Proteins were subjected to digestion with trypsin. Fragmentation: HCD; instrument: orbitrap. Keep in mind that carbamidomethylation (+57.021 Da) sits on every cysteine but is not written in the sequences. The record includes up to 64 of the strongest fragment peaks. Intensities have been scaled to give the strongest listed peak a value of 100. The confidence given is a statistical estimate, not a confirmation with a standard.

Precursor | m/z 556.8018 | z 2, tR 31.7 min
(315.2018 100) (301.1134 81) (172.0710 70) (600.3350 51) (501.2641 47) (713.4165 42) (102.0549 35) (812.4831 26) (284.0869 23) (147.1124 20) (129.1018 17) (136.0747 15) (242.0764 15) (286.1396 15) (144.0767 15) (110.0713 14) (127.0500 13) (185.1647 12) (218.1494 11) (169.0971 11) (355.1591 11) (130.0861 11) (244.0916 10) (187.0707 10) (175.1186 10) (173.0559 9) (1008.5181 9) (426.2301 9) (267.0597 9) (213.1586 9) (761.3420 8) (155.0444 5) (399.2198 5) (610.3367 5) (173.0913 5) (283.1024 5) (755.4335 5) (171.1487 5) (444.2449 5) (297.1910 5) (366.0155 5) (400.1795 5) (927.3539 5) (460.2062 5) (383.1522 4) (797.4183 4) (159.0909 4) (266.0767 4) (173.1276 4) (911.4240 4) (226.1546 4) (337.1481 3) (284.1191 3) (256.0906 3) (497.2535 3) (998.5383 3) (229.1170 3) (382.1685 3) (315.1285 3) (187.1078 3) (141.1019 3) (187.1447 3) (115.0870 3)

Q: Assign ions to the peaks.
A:
- 147.1124: y1
- 218.1494: y2
- 315.2018: y3
- 444.2449: y4
- 501.2641: y5
- 600.3350: y6
- 713.4165: y7
- 812.4831: y8
- 172.0710: b2
- 301.1134: b3
- 400.1795: b4
- 129.1018: y1-H2O
- 130.0861: y1-NH3
- 297.1910: y3-H2O
- 426.2301: y4-H2O
- 155.0444: b2-NH3
- 283.1024: b3-H2O
- 284.0869: b3-NH3
- 382.1685: b4-H2O
- 383.1522: b4-NH3
- 144.0767: a2
- 141.1019: int. PA-CO
- 169.0971: int. PA
- 185.1647: int. VL-CO
- 187.0707: int. GE
- 213.1586: int. VL
- 229.1170: int. EV
- 286.1396: int. GEV
- 355.1591: int. GQ(deam)PA
- 399.2198: int. GEVL
- 102.0549: immonium E

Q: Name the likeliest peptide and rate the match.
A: NGEVLVGQ(deam)PAK
P(correct): 99%

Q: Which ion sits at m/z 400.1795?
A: Ion: b4. m/z: 400.1795. Corresponds to the first 4 residues (NGEV), charge 1+.

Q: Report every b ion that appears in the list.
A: b2, b3 and b4.

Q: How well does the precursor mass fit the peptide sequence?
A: Since the calculated m/z is 556.8009, the error works out to +1.5 ppm.